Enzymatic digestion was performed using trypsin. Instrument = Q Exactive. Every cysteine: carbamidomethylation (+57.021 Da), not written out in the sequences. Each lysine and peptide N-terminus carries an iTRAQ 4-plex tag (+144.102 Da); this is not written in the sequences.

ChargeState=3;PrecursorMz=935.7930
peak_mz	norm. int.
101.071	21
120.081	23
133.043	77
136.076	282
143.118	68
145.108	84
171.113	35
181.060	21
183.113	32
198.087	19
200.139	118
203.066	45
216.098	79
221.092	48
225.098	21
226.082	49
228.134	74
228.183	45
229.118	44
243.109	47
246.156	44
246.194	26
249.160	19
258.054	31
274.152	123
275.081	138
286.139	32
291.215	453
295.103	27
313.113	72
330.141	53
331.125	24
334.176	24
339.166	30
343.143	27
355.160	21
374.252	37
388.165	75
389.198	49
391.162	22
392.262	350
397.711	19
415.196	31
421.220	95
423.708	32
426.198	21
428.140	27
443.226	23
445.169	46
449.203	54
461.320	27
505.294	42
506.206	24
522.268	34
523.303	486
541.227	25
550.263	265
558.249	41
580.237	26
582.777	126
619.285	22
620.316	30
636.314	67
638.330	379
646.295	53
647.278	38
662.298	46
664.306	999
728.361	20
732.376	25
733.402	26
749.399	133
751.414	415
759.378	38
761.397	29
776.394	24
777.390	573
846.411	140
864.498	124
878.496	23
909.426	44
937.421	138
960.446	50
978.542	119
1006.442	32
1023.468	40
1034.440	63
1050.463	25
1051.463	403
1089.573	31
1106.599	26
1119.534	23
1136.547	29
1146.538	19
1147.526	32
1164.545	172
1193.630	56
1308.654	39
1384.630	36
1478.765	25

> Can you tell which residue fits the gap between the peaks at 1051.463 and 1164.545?
Subtraction gives 113.082, which matches the residue mass of leucine or isoleucine (L/I) (113.084).

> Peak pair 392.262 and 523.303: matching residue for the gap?
A gap of 131.041 fits methionine (M), residue mass 131.040.

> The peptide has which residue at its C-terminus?
K, lysine.

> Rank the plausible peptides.
EFENICNLYGLDSQNIIDMTK (high)

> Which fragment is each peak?
- y1, 291.215
- y2, 392.262
- y3, 523.303
- y4, 638.330
- y5, 751.414
- y6, 864.498
- y7, 978.542
- y8, 1106.599
- y9, 1193.630
- y10, 1308.654
- y12, 1478.765
- b1, 274.152
- b2, 421.220
- b3, 550.263
- b4, 664.306
- b5, 777.390
- b6, 937.421
- b7, 1051.463
- b8, 1164.545
- b10, 1384.630
- y2-18, 374.252
- y3-18, 505.294
- y4-18, 620.316
- y5-18, 733.402
- y8-17, 1089.573
- b4-18, 646.295
- b4-17, 647.278
- b5-18, 759.378
- b7-17, 1034.440
- b8-18, 1146.538
- b8-17, 1147.526
- a1, 246.156
- a3, 522.268
- a4, 636.314
- a5, 749.399
- a6, 909.426
- a7, 1023.468
- a8, 1136.547
- internal-GL-28, 143.118
- internal-GL, 171.113
- internal-SQ-18, 198.087
- internal-NI-28, 200.139
- internal-DS, 203.066
- internal-SQ, 216.098
- internal-YG, 221.092
- internal-NI, 228.134
- internal-LD, 229.118
- internal-QN, 243.109
- internal-CN, 275.081
- internal-GLD, 286.139
- internal-DSQ-18, 313.113
- internal-SQN, 330.141
- internal-DSQ, 331.125
- internal-LYG, 334.176
- internal-NIC, 388.165
- internal-FEN, 391.162
- internal-SQNI, 443.226
- internal-DSQN, 445.169
- internal-YGLD, 449.203
- imm. Q, 101.071
- imm. F, 120.081
- imm. C(cam), 133.043
- imm. Y, 136.076
- tag ion, 145.108

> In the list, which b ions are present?
b1, b2, b3, b4, b5, b6, b7, b8 and b10.